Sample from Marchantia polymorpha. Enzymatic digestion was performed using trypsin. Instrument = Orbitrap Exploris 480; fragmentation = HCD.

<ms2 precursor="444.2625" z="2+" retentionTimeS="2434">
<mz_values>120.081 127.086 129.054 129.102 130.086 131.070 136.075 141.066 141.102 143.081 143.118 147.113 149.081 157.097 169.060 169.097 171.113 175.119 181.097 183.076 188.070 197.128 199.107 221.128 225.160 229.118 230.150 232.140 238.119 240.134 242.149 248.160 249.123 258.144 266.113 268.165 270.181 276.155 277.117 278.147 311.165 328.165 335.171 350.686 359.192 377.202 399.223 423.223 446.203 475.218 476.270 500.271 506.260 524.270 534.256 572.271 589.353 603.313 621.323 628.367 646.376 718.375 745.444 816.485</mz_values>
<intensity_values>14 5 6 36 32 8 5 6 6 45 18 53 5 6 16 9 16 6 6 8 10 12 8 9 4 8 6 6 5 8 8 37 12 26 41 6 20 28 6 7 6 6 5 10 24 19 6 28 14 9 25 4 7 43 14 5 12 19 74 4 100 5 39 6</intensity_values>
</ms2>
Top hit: AAVGLVETK
How sure: 0.99
PTMs: none; Theoretical neutral mass: 886.5124 Da; Mass error: -2.2 ppm; Share of listed intensity explained: 45%; Precursor neutral mass: 886.510 Da; Residues whose order the peaks leave open: none
Explained peaks: 129.10 (y_1-H2O); 130.09 (y_1-NH3); 143.08 (b_2); 147.11 (y_1); 230.15 (y_2-H2O); 242.15 (b_3); 248.16 (y_2); 270.18 (internal VGL); 359.19 (y_3-H2O); 377.20 (y_3); 399.22 (internal GLVE); 476.27 (y_4); 589.35 (y_5); 628.37 (y_6-H2O); 646.38 (y_6); 745.44 (y_7); 816.49 (y_8)